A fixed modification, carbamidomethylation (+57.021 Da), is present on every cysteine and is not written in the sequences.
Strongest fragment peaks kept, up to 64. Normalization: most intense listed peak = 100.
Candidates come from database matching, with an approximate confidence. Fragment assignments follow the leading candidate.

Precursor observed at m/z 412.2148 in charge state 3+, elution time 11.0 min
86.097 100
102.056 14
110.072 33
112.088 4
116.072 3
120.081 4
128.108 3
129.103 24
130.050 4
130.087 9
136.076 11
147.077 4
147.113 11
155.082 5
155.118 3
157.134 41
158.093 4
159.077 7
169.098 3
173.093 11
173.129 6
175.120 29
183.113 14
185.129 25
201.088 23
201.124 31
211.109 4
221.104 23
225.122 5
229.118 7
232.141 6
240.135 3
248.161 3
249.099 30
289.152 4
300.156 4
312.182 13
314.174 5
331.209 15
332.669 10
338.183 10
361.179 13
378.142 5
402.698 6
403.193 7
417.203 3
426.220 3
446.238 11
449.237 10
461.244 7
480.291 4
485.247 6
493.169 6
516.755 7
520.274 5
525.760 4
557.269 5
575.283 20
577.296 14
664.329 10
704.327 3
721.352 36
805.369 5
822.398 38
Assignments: 175.120 = y1, 312.182 = y2, 449.237 = y3, 225.122 = y3^2, 520.274 = y4, 577.296 = y5, 289.152 = y5^2, 664.329 = y6, 332.669 = y6^2, 721.352 = y7, 361.179 = y7^2, 822.398 = y8, 525.760 = y10^2, 185.129 = b2, 314.174 = b3, 158.093 = y1-NH3, 704.327 = y7-NH3, 805.369 = y8-NH3, 402.698 = y8-H2O^2, 403.193 = y8-NH3^2, 516.755 = y10-H2O^2, 157.134 = a2, 159.077 = internal TG, 173.093 = internal AE-CO, 173.129 = internal VT-CO, 183.113 = internal VT-H2O, 201.088 = internal AE, 201.124 = internal VT, 211.109 = internal EV-H2O, 229.118 = internal EV, 300.156 = internal AEV, 86.097 = immonium L/I, 102.056 = immonium E, 110.072 = immonium H, 112.088 = immonium R-NH3
Best hit: LAEVTGSGAHHR
Chance of being right: 99%
Theoretical neutral mass: 1233.6214 Da | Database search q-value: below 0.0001 | Protein match: Xylulose kinase (FUG_LOCUS407404, A0A4E9DPB1) | Protein positions: 139-150 | Protein's organism: Gibberella zeae | Precursor neutral mass: 1233.623 Da | Order not fixed by the main ion series: L1-A2

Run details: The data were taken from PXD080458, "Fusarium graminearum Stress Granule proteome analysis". The sample was obtained from Fusarium graminearum. Sample conditions: extract: stress granule-enriched fraction. Peptides were generated by digestion with trypsin. Acquisition instrument: Q Exactive.